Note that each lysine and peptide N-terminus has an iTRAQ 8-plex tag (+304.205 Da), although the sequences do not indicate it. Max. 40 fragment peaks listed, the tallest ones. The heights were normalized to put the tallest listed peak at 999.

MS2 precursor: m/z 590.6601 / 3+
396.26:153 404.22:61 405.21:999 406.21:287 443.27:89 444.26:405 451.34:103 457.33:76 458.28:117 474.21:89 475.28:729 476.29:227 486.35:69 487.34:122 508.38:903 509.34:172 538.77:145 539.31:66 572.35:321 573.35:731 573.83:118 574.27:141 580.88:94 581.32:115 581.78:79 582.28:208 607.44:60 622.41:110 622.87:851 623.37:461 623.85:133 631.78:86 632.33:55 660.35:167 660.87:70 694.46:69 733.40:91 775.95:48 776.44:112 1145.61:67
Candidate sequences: {"DAVEDLESVGK": 0.90}
Modifications: only the fixed ones | Elemental formula: C62[13C]14H128N18[15N]2O27 | Monoisotopic mass: 1768.9668 Da | Bonds covered: 5 of 10 | From protein: Dermcidin (DCD, P81605) | Location: 86-96 | Protein's organism: Homo sapiens | Observed mass: 1768.958 Da | Residues the ladder does not order: D1-L6
Marked peaks: y2 at 508.38 | b9-18(2+) at 622.87 | b8-18(2+) at 573.35 | b3-18 at 572.35 | y2 iso1 at 509.34 | b10(2+) at 660.35 | b7(2+) at 538.77 | y1 at 451.34 | b6(2+) at 474.21 | y4 at 694.46 | b8-18 at 1145.61 | y3 at 607.44

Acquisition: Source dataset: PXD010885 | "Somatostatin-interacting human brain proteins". Source organism: Homo sapiens. Affinity capture interactome study identifying human brain proteins that bind somatostatin. Biotinylated SST28, SST14 and a truncated control peptide (SST14Δ7–10) were used as baits on streptavidin beads with frontal lobe extracts from three non-dementia brains; eluates were iTRAQ 8-plex labelled and pooled for relative quantitation. Sample details: material: brain frontal lobe extract; clinical group: non-dementia postmortem; extract: streptavidin affinity capture eluate with biotinylated somatostatin peptide baits; mixed baits: SST28, SST14, SST14Δ7–10 control. For digestion, trypsin was used. MS instrument: Orbitrap Fusion ETD | fragmentation: CID. Fragment masses are of low resolution, good to about 0.5 m/z.